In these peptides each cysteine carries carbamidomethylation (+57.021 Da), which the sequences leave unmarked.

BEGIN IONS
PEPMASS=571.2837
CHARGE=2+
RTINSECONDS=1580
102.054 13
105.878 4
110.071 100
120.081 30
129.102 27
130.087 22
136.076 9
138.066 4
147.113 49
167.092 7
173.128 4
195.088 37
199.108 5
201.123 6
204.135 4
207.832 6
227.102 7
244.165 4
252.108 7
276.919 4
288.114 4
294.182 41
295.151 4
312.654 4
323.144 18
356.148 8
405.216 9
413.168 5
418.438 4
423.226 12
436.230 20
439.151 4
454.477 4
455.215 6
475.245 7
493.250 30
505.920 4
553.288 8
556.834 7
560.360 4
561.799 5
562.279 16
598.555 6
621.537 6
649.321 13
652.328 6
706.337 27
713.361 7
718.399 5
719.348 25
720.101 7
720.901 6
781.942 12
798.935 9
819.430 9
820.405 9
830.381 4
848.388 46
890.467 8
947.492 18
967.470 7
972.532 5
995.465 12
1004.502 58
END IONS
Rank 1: HGGALGPEEFK (prob. 99%)
Formula: C51H76N14O16; Precursor error: -3.1 ppm; Share of listed intensity explained: 80%; From protein: Alpha-actinin-4 (ACTN4, O43707); Location: 781-791; Organism: Homo sapiens; Precursor neutral mass: 1140.553 Da
Ion assignments:
| m/z | ion |
|---|---|
| 110.071 | H immonium |
| 1004.502 | y10 |
| 147.113 | y1 |
| 848.388 | b9 |
| 294.182 | y2 |
| 195.088 | b2 |
| 493.250 | b6 |
| 120.081 | F immonium |
| 706.337 | y6 |
| 129.102 | y1-H2O |
| 719.348 | b8 |
| 130.087 | y1-NH3 |
| 436.230 | b5 |
| 323.144 | b4 |
| 947.492 | y9 |
| 562.279 | prec-H2O++ |
| 102.054 | E immonium |
| 649.321 | y5 |
| 423.226 | y3 |
| 995.465 | b10 |
| 405.216 | y3-H2O |
| 819.430 | y7 |
| 890.467 | y8 |
| 356.148 | int. PEE |
| 227.102 | int. PE |
| 252.108 | b3 |
| 167.092 | a2 |
| 967.470 | a10 |
| 475.245 | b6-H2O |
| 413.168 | int. GPEE |
| 199.108 | int. PE-CO |
| 295.151 | a4 |
| 830.381 | b9-H2O |

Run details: Organism(s): Homo sapiens. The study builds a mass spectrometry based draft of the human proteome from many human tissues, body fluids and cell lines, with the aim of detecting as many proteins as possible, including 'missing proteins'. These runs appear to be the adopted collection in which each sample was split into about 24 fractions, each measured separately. The fragmentation method was HCD.